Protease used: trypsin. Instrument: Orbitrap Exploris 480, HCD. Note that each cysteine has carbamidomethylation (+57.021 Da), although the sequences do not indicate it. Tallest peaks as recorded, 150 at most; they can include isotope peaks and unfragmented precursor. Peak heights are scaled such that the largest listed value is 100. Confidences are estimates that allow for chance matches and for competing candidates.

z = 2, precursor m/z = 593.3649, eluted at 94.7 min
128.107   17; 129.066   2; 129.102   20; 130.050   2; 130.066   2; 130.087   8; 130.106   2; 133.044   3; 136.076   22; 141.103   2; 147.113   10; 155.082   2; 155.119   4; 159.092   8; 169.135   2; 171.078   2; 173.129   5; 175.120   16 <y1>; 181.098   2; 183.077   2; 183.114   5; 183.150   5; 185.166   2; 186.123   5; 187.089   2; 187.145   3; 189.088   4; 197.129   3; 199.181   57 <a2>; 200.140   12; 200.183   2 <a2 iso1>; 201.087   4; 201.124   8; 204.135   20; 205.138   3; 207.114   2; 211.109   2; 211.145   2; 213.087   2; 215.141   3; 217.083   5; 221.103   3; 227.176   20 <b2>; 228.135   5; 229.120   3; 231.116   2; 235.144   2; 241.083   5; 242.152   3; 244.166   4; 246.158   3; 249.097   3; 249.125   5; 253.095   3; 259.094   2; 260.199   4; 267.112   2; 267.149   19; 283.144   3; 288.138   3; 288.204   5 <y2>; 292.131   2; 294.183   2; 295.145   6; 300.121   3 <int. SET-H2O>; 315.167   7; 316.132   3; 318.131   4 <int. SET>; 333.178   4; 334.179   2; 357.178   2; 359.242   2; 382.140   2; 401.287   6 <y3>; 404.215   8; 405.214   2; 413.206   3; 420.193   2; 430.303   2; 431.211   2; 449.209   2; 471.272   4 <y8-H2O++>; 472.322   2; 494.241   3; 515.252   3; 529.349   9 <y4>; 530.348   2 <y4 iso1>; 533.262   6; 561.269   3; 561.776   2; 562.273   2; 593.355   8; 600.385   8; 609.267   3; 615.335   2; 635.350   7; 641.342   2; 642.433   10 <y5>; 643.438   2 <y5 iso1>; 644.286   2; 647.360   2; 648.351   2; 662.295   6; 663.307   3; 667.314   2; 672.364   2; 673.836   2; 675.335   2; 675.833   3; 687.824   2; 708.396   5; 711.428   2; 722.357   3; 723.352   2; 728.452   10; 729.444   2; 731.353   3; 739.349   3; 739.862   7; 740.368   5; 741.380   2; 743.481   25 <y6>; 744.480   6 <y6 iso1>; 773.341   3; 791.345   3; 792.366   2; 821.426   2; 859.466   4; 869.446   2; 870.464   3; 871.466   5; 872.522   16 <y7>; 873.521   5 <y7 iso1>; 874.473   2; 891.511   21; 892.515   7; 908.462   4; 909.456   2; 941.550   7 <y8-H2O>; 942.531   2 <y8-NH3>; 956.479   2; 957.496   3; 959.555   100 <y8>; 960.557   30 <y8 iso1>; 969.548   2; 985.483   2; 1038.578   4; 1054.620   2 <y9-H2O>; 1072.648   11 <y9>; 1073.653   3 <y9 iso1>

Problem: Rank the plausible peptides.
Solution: {"LLSETLQLIR": "99%"}
Likely co-fragmented peptide: NLEHDLDNIREQVEEEAEGK [z=4] - y1 147.113, y2 204.135, b2 228.135, y3 333.178, b3 357.178, y4 404.215, b4 494.241, y5 533.262, b5 609.267, y7 791.345